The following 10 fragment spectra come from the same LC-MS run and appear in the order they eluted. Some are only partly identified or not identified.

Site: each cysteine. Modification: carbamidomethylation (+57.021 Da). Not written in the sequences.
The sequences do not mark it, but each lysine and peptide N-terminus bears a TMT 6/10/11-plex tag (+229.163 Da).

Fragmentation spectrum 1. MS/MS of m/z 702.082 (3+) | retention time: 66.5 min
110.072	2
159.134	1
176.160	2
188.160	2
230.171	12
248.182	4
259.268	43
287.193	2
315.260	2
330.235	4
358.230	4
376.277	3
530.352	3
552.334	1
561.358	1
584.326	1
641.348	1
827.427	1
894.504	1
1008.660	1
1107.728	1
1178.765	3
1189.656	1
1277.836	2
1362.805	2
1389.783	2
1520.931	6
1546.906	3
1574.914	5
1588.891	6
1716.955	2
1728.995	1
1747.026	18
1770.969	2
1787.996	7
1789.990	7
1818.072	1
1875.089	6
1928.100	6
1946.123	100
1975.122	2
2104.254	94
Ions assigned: none
Ranked matches: not identified

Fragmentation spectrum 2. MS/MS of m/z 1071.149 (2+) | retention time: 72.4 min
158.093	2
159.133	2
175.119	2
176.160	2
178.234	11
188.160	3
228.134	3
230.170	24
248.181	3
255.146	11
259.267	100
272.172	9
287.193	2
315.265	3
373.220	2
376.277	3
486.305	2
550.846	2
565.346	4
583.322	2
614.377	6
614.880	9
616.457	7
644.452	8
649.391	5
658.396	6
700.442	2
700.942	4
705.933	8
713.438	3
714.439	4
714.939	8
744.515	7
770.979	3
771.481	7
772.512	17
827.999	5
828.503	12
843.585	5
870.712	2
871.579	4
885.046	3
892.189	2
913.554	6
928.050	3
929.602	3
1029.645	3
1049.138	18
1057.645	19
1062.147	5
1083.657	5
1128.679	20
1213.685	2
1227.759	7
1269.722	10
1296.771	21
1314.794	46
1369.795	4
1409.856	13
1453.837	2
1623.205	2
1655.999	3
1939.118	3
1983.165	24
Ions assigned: y_1 +R at 175.119, y_2 +P at 272.172, y_3 +T at 373.220, y_4 +L at 486.305, y_6 +LN at 713.438, y_8 +SI at 913.554, y_10 +AV at 1083.657, y_12 +GE at 1269.722, b_1 +G at 287.193, b_2 +K at 644.452, b_3 +Q at 772.512, b_4 +V at 871.579, b_6 +GE at 1057.645, b_7 +A at 1128.679, b_8 +V at 1227.759, b_8 2+ at 614.377, b_9 +S at 1314.794, b_10 2+ +I at 714.439, b_11 2+ +L at 770.979, b_12 2+ +N at 827.999, y_1-NH3 at 158.093, y_2-NH3 at 255.146, y_5-NH3 at 583.322, b_9-H2O at 1296.771, b_10-H2O at 1409.856, a_2 at 616.457, a_3 at 744.515, a_4 at 843.585, a_6 at 1029.645, prec-NH3 2+ at 1062.147, QV internal at 228.134, cleaved tag at 230.170, b_8 2+ isotope at 614.880, b_10 2+ isotope at 714.939, b_11 2+ isotope at 771.481, b_12 2+ isotope at 828.503
Ranked matches:
* GKQVGEAVSILNLTPR picked at isotope +1, 99%

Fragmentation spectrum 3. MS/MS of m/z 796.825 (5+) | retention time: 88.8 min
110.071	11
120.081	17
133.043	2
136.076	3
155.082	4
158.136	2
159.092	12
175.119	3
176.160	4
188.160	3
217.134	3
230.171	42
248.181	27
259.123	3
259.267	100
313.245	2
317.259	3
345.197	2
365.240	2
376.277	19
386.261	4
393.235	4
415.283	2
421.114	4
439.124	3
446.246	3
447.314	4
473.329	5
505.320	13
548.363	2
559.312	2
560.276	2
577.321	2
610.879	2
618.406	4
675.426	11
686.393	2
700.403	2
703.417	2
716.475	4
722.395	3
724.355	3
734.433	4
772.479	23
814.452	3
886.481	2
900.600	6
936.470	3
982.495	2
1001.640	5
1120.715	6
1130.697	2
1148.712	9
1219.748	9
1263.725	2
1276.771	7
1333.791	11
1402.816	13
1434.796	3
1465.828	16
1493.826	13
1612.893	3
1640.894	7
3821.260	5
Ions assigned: y_1 +K at 376.277, y_2 +E at 505.320, y_3 +I at 618.406, y_4 +G at 675.426, y_5 +P at 772.479, b_2 +KE at 716.475, b_3 2+ +I at 415.283, b_4 +A at 900.600, b_5 +T at 1001.640, b_6 +F at 1148.712, b_7 +A at 1219.748, b_8 +G at 1276.771, b_9 +G at 1333.791, b_10 +C at 1493.826, b_11 +F at 1640.894, b_6-H2O at 1130.697, a_6 at 1120.715, a_10 at 1465.828, a_11 at 1612.893, immonium F at 120.081, immonium C(cam) at 133.043, immonium W at 159.092, cleaved tag at 230.171
Ranked matches:
* KEIATFAGGCFWCM[Oxidation]VKPFDEQPGIEK picked at isotope +2, 80%
* KEIATFAGGCFW[Oxidation]CMVKPFDEQPGIEK picked at isotope +2, 15%

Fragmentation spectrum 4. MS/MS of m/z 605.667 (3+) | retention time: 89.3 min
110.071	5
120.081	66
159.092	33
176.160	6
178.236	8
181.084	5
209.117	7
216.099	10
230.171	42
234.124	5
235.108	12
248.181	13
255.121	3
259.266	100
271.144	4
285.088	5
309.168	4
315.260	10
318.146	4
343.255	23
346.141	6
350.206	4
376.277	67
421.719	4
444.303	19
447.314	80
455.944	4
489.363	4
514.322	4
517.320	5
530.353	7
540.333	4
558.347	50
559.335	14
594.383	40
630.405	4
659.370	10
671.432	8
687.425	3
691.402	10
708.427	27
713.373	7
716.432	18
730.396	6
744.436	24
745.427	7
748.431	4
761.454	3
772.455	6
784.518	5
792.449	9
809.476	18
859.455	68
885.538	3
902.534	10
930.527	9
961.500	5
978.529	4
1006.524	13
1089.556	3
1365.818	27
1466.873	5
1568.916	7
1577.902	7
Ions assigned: y_1 +K at 376.277, y_2 +A at 447.314, y_3 +F at 594.383, y_4 +N at 708.427, y_5 +T at 809.476, b_1 +I at 343.255, b_2 +T at 444.303, b_3 +N at 558.347, b_5 +WN[Deamidated] at 859.455, b_6 +F at 1006.524, y_4-NH3 at 691.402, y_5-NH3 at 792.449, b_3-H2O at 540.333, b_7-H2O at 1089.556, a_1 at 315.260, a_3 at 530.353, a_6 at 978.529, TN internal at 216.099, immonium F at 120.081, immonium W at 159.092, cleaved tag at 230.171
Ranked matches:
* ITNWN[Deamidated]FTNFAK, 99%

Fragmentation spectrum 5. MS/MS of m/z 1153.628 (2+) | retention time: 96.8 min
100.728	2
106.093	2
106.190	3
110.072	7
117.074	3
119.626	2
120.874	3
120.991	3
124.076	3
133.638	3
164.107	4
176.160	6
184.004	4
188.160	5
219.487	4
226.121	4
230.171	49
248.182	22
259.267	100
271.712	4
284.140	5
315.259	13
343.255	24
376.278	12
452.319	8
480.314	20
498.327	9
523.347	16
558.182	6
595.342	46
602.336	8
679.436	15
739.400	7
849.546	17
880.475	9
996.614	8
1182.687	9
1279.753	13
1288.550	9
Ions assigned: y_1 +K at 376.278, y_2 +F at 523.347, y_4 +GV at 679.436, y_6 +GL at 849.546, y_7 +F at 996.614, y_8 +W at 1182.687, y_9 +P at 1279.753, b_1 +L at 343.255, b_2 +H at 480.314, b_3 +N[Deamidated] at 595.342, b_6 +GVE at 880.475, a_1 at 315.259, a_2 at 452.319, PW internal at 284.140, immonium H at 110.072, cleaved tag at 230.171
Ranked matches:
* LHN[Deamidated]GVEM[Oxidation]PWFGLGVFK, 90%

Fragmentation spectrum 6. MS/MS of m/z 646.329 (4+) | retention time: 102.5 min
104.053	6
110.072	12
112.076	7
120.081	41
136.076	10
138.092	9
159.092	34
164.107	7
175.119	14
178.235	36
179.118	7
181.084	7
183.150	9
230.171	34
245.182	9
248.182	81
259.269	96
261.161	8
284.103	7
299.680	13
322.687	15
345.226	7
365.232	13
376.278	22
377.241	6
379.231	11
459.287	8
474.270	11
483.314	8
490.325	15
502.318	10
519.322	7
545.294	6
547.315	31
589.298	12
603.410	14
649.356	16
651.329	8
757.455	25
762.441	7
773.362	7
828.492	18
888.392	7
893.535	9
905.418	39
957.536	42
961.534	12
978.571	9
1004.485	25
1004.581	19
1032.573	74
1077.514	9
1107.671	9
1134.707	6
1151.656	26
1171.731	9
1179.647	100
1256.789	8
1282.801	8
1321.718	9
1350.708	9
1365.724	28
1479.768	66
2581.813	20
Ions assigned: y_1 +R at 175.119, y_3 +VA at 345.226, y_4 +E at 474.270, y_5 +D at 589.298, y_7 +NW[Oxidation] at 905.418, y_8 +V at 1004.485, b_3 2+ +RPD at 299.680, b_6 +YIS at 961.534, b_7 +A at 1032.573, b_8 +F at 1179.647, b_9 +W at 1365.724, b_10 +N at 1479.768, y_6-H2O at 773.362, y_7-NH3 at 888.392, a_7 at 1004.581, immonium F at 120.081, immonium Y at 136.076, immonium W at 159.092, cleaved tag at 230.171
Ranked matches:
* RPDYISAFWNVVNW[Oxidation]DEVAR, 75%

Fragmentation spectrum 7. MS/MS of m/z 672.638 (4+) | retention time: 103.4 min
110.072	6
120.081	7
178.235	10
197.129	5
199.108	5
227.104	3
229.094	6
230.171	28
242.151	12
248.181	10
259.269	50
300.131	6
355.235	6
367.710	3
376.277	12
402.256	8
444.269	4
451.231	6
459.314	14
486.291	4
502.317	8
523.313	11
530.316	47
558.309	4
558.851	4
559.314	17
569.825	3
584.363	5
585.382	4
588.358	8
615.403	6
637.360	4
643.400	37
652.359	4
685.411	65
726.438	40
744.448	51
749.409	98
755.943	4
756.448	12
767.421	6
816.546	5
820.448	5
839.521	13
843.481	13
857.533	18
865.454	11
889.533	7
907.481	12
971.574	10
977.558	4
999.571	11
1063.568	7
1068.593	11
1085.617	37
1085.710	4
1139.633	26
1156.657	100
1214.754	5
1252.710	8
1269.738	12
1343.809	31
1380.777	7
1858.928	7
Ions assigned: y_2 +KM[Oxidation] at 523.313, y_3 +E at 652.359, y_4 +P at 749.409, y_5 +A at 820.448, y_6 +S at 907.481, y_8 +GV at 1063.568, b_2 +AT at 402.256, b_3 +Q at 530.316, b_4 +I at 643.400, b_5 +T at 744.448, b_6 +L at 857.533, b_7 +N at 971.574, b_8 +N at 1085.617, b_9 +A at 1156.657, b_10 +L at 1269.738, y_2-CH4SO at 459.314, y_3-CH4SO at 588.358, y_4-CH4SO at 685.411, y_5-CH4SO at 756.448, y_6-CH4SO at 843.481, y_8-CH4SO at 999.571, b_5-H2O at 726.438, b_6-H2O at 839.521, b_8-NH3 at 1068.593, b_9-NH3 at 1139.633, b_10-NH3 at 1252.710, b_11-NH3 at 1380.777, a_3 at 502.317, a_4 at 615.403, PE-CO internal at 199.108, PE internal at 227.104, NN internal at 229.094, QI internal at 242.151, NNA internal at 300.131, LQL internal at 355.235, PEK internal at 584.363, cleaved tag at 230.171
Ranked matches:
* ATQITLNNALQLIGVSAPEKM[Oxidation] picked at isotope +1, 99%

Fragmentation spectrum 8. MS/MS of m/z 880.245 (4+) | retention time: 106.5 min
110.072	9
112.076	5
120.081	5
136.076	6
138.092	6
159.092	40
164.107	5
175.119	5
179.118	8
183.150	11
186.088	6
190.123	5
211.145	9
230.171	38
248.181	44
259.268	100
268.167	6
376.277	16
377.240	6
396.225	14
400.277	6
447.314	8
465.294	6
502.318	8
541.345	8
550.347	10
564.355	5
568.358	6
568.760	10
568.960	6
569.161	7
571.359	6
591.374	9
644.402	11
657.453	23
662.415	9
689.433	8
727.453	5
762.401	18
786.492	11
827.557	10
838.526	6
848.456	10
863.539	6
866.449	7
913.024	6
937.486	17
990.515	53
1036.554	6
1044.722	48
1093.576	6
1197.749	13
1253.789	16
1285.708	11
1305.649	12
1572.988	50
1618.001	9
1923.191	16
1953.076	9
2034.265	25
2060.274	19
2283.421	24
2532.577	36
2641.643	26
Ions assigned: y_1 +K at 376.277, y_5 at 1044.722, y_10 2+ at 786.492, b_1 +F at 377.240, b_5 at 762.401, b_7 +LD at 990.515, PLG internal at 268.167, PLGQ internal at 396.225, immonium F at 120.081, immonium W at 159.092, cleaved tag at 230.171
Ranked matches:
* FQAGELDWAGMPLGQLPTESLPTLKK picked at isotope +3, 55%

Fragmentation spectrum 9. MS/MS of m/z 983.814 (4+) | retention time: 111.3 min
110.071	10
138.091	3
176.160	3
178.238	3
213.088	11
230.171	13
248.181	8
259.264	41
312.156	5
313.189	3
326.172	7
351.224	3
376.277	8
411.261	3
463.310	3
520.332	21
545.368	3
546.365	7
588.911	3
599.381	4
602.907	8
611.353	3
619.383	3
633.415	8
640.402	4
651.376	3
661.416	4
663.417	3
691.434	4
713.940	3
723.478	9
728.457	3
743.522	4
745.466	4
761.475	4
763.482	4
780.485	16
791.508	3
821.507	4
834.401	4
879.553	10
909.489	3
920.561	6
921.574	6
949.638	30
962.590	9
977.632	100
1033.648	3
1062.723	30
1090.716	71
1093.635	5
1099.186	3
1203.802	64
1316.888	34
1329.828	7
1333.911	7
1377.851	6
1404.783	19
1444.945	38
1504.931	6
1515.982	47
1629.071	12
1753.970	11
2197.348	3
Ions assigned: y_1 +K at 376.277, y_2 +S at 463.310, y_3 +G at 520.332, y_4 +I at 633.415, y_5 +F at 780.485, y_6 +V at 879.553, b_3 +VKG at 743.522, b_5 +PH at 977.632, b_6 +I at 1090.716, b_7 +L at 1203.802, b_8 +L at 1316.888, b_9 +Q at 1444.945, b_10 +A at 1515.982, b_11 +L at 1629.071, y_8-CH4SO at 1093.635, y_11-CH4SO at 1404.783, a_5 at 949.638, a_6 at 1062.723, PD internal at 213.088, PDV internal at 312.156, LQA internal at 313.189, LPD internal at 326.172, immonium H at 110.071, cleaved tag at 230.171
Ranked matches:
* VKGPHILLQALPDIIEEHPDVM[Oxidation]MVFIGSK picked at isotope +2, 50%
* VKGPHILLQALPDIIEEHPDVMM[Oxidation]VFIGSK picked at isotope +2, 45%

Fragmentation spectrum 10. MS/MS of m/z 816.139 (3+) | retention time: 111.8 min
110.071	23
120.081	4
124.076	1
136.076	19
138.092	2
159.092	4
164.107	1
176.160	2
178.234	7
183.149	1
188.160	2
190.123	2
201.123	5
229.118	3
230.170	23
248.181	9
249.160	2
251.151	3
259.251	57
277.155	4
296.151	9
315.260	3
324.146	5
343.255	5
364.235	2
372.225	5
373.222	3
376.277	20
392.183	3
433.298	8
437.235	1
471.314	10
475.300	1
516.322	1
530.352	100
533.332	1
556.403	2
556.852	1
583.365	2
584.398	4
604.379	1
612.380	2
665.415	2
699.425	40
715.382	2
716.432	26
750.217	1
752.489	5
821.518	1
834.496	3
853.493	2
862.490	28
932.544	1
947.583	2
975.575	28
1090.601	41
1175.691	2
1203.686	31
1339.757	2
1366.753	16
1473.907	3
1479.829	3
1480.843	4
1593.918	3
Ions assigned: y_1 +K at 376.277, y_2 +G at 433.298, y_3 +P at 530.352, y_4 +W at 716.432, y_5 +H at 853.493, b_1 +L at 343.255, b_2 +Q at 471.314, b_3 +L at 584.398, b_4 +D at 699.425, b_5 +Y at 862.490, b_6 +L at 975.575, b_7 +D at 1090.601, b_8 +L at 1203.686, b_9 +Y at 1366.753, b_10 +L at 1479.829, a_1 at 315.260, a_3 at 556.403, a_5 at 834.496, a_6 at 947.583, a_8 at 1175.691, LD-CO internal at 201.123, LD internal at 229.118, YL-CO internal at 249.160, IH internal at 251.151, YL internal at 277.155, HW-CO internal at 296.151, HW internal at 324.146, LIH internal at 364.235, LDY internal at 392.183, immonium H at 110.071, immonium Y at 136.076, immonium W at 159.092, cleaved tag at 230.170, b_10 isotope at 1480.843
Ranked matches:
* LQLDYLDLYLIHWPGK picked at isotope +1, 99%

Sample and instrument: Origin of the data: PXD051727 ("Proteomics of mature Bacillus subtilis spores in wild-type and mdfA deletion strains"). Material from Bacillus subtilis PY79 was analysed. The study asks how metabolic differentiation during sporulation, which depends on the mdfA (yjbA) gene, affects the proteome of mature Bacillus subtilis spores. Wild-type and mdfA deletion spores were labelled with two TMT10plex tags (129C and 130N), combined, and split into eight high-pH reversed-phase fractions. Sample conditions: strain: PY79; material: mature spores; extract: high pH reversed-phase peptide fraction; fraction: 7. Protease used: trypsin. Data were collected on Orbitrap Fusion.